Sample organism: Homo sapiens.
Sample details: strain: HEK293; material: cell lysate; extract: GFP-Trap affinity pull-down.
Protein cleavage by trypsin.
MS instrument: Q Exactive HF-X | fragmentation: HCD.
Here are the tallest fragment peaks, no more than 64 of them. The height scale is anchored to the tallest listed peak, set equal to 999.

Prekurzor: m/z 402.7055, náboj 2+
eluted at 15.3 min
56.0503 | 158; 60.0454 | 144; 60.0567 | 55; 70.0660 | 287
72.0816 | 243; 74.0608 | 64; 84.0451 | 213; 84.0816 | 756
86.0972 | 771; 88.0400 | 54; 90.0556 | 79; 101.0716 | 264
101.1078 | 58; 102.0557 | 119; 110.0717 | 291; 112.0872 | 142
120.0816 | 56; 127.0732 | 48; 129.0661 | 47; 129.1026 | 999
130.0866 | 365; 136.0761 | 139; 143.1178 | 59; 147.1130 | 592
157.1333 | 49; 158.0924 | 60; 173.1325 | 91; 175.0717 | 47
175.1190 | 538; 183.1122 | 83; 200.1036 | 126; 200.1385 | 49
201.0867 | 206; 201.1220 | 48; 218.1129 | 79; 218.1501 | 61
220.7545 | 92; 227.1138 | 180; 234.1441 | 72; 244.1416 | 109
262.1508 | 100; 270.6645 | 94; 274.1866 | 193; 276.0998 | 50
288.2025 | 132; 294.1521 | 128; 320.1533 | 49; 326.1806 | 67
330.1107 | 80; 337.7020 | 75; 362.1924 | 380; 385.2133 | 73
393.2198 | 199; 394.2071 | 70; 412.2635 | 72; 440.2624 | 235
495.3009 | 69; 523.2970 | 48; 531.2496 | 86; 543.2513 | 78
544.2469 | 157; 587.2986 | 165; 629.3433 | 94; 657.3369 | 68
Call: SRPVM[Oxidation]QA
Estimated confidence: 95%
Competing matches: nothing close
Theoretical neutral mass: 803.3960 Da; Intensity explained: 26%; Source protein: Nitric oxide synthase-interacting protein (NOSIP, Q9Y314)
Peaks accounted for: a(1) at 60.05, Imm-P at 70.07, Imm-V at 72.08, Imm-Q-NH3 at 84.05, y(1) at 90.06, Imm-Q at 101.07, Imm-R-NH3 at 112.09, y(2)-H2O at 200.10, y(2)-NH3 at 201.09, y(2) at 218.11, b(2)-NH3 at 227.11, b(2) at 244.14, b(5)(2+) at 294.15, b(4) at 440.26, b(5)-CH4SO at 523.30, y(5)-NH3 at 544.25, b(5) at 587.30